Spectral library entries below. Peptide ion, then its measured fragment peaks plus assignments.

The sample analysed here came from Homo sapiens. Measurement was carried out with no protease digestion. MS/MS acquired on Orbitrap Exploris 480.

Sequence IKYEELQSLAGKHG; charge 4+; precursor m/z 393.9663
101.071  11.8 <Imm-Q>
102.055  7.6 <Imm-E>
110.071  7.8 <Imm-H>
120.081  7.6
123.117  25.4
129.103  32.1
136.076  11.3 <Imm-Y>
140.144  4.9
143.095  5.9
146.082  9.2
171.126  100.0
173.129  8.3
175.149  4.9
178.054  4.9
184.134  7.3
193.139  12.1
201.126  14.7
202.108  20.9
203.144  5.1
213.099  28.1 <y2>
229.117  5.6
235.131  5.2 <y5++>
252.178  4.8
284.187  4.8
284.684  6.2
291.195  7.4
297.170  13.7
301.214  9.9
303.206  26.5
312.717  8.5
316.201  5.3
317.879  6.0
334.729  16.4
335.188  7.5 <y7++>
345.241  6.0
369.246  9.6
369.497  6.9
375.218  6.8
376.215  10.7
390.213  13.2 <y8-H2O++>
390.705  20.3 <y8-NH3++>
398.217  13.3 <y4>
412.767  14.5
425.777  6.5
434.784  4.9
438.741  7.5
455.759  5.3 <y9++>
469.253  39.0 <y5>
476.317  6.7
481.585  6.8
485.286  6.6
487.257  11.0 <y13+++>
517.287  4.8
541.353  7.5
550.252  6.9 <int(KYEE)>
554.357  10.1
576.372  59.8
582.334  7.7 <y6>
585.381  11.4
645.325  5.4 <b5-H2O>
663.338  13.2 <b5>
669.369  13.9 <y7>
670.384  4.8
868.555  6.3
Match confidence: 0.99

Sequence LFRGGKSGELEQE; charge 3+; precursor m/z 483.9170
101.071  34.9 <Imm-Q>
102.055  71.3 <Imm-E>
110.071  11.4
120.081  20.5 <Imm-F>
128.071  11.5
129.066  9.7
129.102  34.4
130.050  67.4 <y1-H2O>
136.075  14.2
146.081  46.7
148.061  95.9 <y1>
162.022  8.2
213.088  10.2
215.139  9.5 <int(EL-CO)>
233.166  14.2 <a2>
240.099  9.0
241.082  79.1
243.135  14.6 <int(EL)>
258.109  21.0 <y2-H2O>
259.092  46.2 <y2-NH3>
274.104  15.2 <int(SGE)>
276.120  8.1 <y2>
324.119  8.0
352.114  69.4
370.125  12.5
386.209  9.8
417.261  7.6 <b3>
443.746  9.1
452.757  16.8
457.747  15.6 <b9-H2O++>
466.106  16.9
466.249  8.2
466.752  42.7 <b9++>
500.293  12.3
508.271  11.9
509.297  88.1
514.287  23.7
522.270  22.7
523.294  100.0 <b10++>
531.279  15.7
548.331  9.5
557.307  12.2
564.811  9.1
565.312  15.4
568.309  12.4
568.643  16.7
573.819  29.0
578.809  23.2 <b11-H2O++>
587.321  10.1
587.816  96.7 <b11++>
596.327  46.6
606.005  10.4
606.340  12.8
607.309  7.8
629.333  9.1
634.328  8.3
642.837  20.4 <b12-H2O++>
643.332  22.9 <b12-NH3++>
651.845  39.9 <b12++>
659.398  24.2 <b6>
914.486  10.1 <b9-H2O>
932.497  20.8 <b9>
1043.515  13.9
1061.535  7.8
Match confidence: 0.99

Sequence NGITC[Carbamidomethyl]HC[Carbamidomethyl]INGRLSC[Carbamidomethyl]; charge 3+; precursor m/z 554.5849
102.056  3.3
110.072  13.2 <Imm-H>
119.082  3.7
127.051  6.3
129.103  8.1
133.044  6.5 <Imm-C(cam)>
143.118  6.7
144.077  13.3 <a2>
146.082  5.7
155.046  4.1 <b2-NH3>
172.072  41.8 <b2>
178.053  5.4
179.049  13.1 <y1>
210.026  13.4
223.108  9.6
226.118  4.4
240.135  9.3
251.104  7.4
262.086  3.0 <int(TC[Carbamidomethyl])>
266.080  4.4 <y2>
267.146  2.7 <b3-H2O>
268.129  4.8 <b3-NH3>
285.157  18.6 <b3>
298.097  6.2 <int(C[Carbamidomethyl]H)>
322.637  3.4
369.180  3.4 <b4-NH3>
399.147  7.6 <int(TC[Carbamidomethyl]H)>
456.196  2.6
459.867  3.9 <y11+++>
523.231  4.3
542.908  2.3
543.229  6.2
548.576  7.6 <precursor-H2O+++>
550.252  3.6
558.757  34.6 <y9++>
559.172  3.1
592.289  18.3 <y5>
600.274  5.0
629.767  2.4 <y10-H2O++>
630.263  7.2 <y10-NH3++>
638.774  22.2 <y10++>
643.789  2.4
644.268  4.5
667.287  2.8
672.268  4.8
680.287  4.1 <y11-H2O++>
680.788  10.1 <y11-NH3++>
689.297  100.0 <y11++>
706.333  45.4 <y6>
717.297  6.1
725.341  3.4
733.841  3.9 <b13-NH3++>
737.335  2.8
745.840  16.0 <y12++>
757.340  2.4
770.343  2.4
770.840  2.7
771.344  3.5
774.351  31.6 <y13++>
779.342  26.7
819.417  18.3 <y7>
979.447  25.9 <y8>
1116.510  10.7 <y9>
1117.500  5.8
Match confidence: 0.99

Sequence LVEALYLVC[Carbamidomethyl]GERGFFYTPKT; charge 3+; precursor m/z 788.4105
129.103  13.0
136.076  8.3 <Imm-Y>
173.093  2.4 <int(EA-CO)>
174.113  5.0
185.165  100.0 <a2>
201.088  7.1 <int(EA)>
201.124  2.3 <int(VE-CO)>
213.160  53.4 <b2>
226.156  36.6 <int(PK)>
229.119  4.7 <int(VE)>
248.161  3.2 <y2>
249.161  3.2 <int(LY-CO)>
277.156  4.2 <int(LY)>
300.156  6.7 <int(VEA)>
314.171  9.6 <int(EAL)>
327.204  9.5 <y3-H2O>
342.203  17.5 <b3>
345.214  37.9 <y3>
385.244  3.2 <a4>
413.240  20.1 <b4>
427.253  4.2
446.261  7.2 <y4>
459.223  3.2
477.234  3.9 <int(EALY)>
481.307  2.1
498.330  4.7 <a5>
526.325  7.4 <b5>
576.306  2.2
590.319  3.7
609.327  2.1 <y5>
651.826  3.7 <y11++>
689.389  4.9 <b6>
731.844  9.4 <y12++>
756.399  2.3 <y6>
772.370  2.8 <y13-H2O++>
781.380  18.9 <y13++>
828.921  2.5 <y14-H2O++>
837.921  28.6 <y14++>
910.449  3.4 <y15-H2O++>
919.454  55.7 <y15++>
967.499  2.2
975.995  30.1 <y16++>
1003.012  2.8
1011.516  31.5 <y17++>
1067.042  7.7
1067.529  12.0 <y18-NH3++>
1068.013  3.8
1076.043  87.0 <y18++>
1077.515  21.2
1118.472  3.5
1125.574  8.6 <y19++>
1217.547  3.4
1229.600  2.5
1302.645  3.0 <y11>
1303.670  2.3
1330.615  4.6
1392.651  2.2
1462.694  3.8 <y12>
1493.691  8.0
1495.726  2.3
1561.773  2.6
1606.774  3.4
1677.816  3.8
1806.860  5.9
Match confidence: 0.99